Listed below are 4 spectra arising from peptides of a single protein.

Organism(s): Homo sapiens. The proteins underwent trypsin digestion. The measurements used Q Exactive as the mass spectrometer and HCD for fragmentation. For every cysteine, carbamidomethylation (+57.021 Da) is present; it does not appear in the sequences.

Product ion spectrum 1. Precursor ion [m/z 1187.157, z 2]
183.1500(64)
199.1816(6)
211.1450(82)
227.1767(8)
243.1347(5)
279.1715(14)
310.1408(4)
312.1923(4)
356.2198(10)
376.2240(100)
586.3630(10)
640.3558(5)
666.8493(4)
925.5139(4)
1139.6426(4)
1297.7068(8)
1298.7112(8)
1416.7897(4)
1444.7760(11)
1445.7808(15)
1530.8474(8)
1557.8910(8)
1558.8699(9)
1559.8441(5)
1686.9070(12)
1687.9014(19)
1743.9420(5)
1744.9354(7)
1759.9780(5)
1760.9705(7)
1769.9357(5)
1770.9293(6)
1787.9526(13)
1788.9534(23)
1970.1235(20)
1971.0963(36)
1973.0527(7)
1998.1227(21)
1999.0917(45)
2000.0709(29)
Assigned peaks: y2+ +LF = 279.1715 | y3+ +P = 376.2240 | y5+ +PI = 586.3630 | b2+ +II = 227.1767 | b3+ +E = 356.2198 | b8+ = 925.5139 | b10+ +LT = 1139.6426 | b12+ +SA = 1297.7068 | b13+ +F = 1444.7760 | b14+ +I = 1557.8910 | b15+ +E = 1686.9070 | b16+ +T = 1787.9526 | b18+ +PI = 1998.1227 | y18-H2O+ = 2000.0709 | b12-H2O++ = 640.3558 | b16-H2O+ = 1769.9357 | b16-NH3+ = 1770.9293 | a2+ = 199.1816 | a13+ = 1416.7897 | int(PI-CO) = 183.1500 | int(PI) = 211.1450 | int(IE) = 243.1347 | int(TPI) = 312.1923 | b12+ 13C = 1298.7112 | b13+ 13C = 1445.7808 | b15+ 13C = 1687.9014 | b16+ 13C = 1788.9534
Candidate peptides: {"IIEIEGNRLTSAFIETPIPLF": 0.99}

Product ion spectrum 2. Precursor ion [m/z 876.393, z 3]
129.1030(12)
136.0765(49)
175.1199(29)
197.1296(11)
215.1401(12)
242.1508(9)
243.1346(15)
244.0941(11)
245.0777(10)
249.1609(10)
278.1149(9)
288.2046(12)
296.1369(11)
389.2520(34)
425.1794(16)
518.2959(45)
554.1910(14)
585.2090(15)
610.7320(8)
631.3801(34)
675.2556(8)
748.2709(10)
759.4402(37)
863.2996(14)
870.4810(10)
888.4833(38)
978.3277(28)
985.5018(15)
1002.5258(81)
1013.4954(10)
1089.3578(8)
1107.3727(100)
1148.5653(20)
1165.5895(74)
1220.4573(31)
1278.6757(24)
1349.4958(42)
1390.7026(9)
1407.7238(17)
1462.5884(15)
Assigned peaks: y1+ +R = 175.1199 | y2+ +L = 288.2046 | y3+ +T = 389.2520 | y4+ +E = 518.2959 | y5+ +I = 631.3801 | y6+ +Q = 759.4402 | y7+ +E = 888.4833 | y8+ +N = 1002.5258 | y9+ +Y = 1165.5895 | y10+ +L = 1278.6757 | y11+ +Q(deam) = 1407.7238 | b3+ +SAH = 296.1369 | b4+ +E = 425.1794 | b5+ +C = 585.2090 | b6+ +Y = 748.2709 | b7+ +D = 863.2996 | b8+ +D = 978.3277 | b9+ +E = 1107.3727 | b9++ = 554.1910 | b10+ +I = 1220.4573 | b10++ = 610.7320 | b11+ +Q(deam) = 1349.4958 | b11++ = 675.2556 | b12+ +L = 1462.5884 | y8-NH3+ = 985.5018 | y9-NH3+ = 1148.5653 | y11-NH3+ = 1390.7026 | b9-H2O+ = 1089.3578 | int(TL-H2O) = 197.1296 | int(TL) = 215.1401 | int(QI) = 242.1508 | int(EI) = 243.1346 | int(NE) = 244.0941 | int(DE) = 245.0777 | int(YN) = 278.1149 | imm. Y = 136.0765
Candidate peptides: {"SAHECYDDEIQ(deam)LYNEQIETLR": 0.99}

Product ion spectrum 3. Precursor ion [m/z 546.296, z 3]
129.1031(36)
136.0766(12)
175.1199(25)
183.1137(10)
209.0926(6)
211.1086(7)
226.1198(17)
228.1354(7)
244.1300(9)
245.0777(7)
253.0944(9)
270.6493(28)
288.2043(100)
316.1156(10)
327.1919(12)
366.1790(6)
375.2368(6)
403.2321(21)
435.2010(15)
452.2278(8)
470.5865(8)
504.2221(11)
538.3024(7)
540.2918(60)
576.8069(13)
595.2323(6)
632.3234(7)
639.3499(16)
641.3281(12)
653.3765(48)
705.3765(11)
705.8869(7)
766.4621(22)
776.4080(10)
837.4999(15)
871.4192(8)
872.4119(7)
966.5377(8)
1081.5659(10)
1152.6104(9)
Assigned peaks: y1+ +R = 175.1199 | y2+ +L = 288.2043 | y3+ +N(deam) = 403.2321 | y4+ +H = 540.2918 | y4++ = 270.6493 | y5+ +L = 653.3765 | y5++ = 327.1919 | y6+ +L = 766.4621 | y7+ +A = 837.4999 | y8+ +E = 966.5377 | y9+ +D = 1081.5659 | y10+ +A = 1152.6104 | y10++ = 576.8069 | y11++ +E = 641.3281 | y12++ +K = 705.3765 | y12+++ = 470.5865 | b2+ +LN = 228.1354 | b8+ = 871.4192 | y11-H2O++ = 632.3234 | b2-NH3+ = 211.1086 | b5-H2O+ = 538.3024 | int(DE) = 245.0777 | int(HN(deam)) = 253.0944 | int(EAD) = 316.1156 | int(LHN(deam)) = 366.1790
Candidate peptides: {"LNKEADEALLHN(deam)LR": 0.99}

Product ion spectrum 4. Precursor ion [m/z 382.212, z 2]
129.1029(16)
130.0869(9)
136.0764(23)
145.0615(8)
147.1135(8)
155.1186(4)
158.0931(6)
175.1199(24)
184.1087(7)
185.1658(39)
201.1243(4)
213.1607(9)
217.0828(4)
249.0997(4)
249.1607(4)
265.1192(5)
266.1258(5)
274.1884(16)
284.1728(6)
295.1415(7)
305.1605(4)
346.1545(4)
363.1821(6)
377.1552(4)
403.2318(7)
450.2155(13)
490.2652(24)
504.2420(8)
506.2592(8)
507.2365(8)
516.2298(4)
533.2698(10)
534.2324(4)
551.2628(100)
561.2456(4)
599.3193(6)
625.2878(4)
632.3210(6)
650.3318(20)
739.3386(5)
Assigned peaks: y1+ +R = 175.1199 | y3+ +GM = 363.1821 | y4+ +S = 450.2155 | y5+ +T = 551.2628 | y6+ +V = 650.3318 | b2+ +IV = 213.1607 | y1-NH3+ = 158.0931 | y3-NH3+ = 346.1545 | y5-NH3+ = 534.2324 | y6-H2O+ = 632.3210 | a2+ = 185.1658 | int(SG) = 145.0615 | int(VT) = 201.1243
Candidate peptides: {"IVTSGMR": 0.99}

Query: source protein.
Filensin (BFSP1, Q12934).

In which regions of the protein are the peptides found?
LNKEADEALLHNLR (144-157), IVTSGMR (202-208), SAHECYDDEIQLYNEQIETLR (255-275), IIEIEGNRLTSAFIETPIPLF (312-332).

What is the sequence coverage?
Of 665 residues, they cover 63 (9%).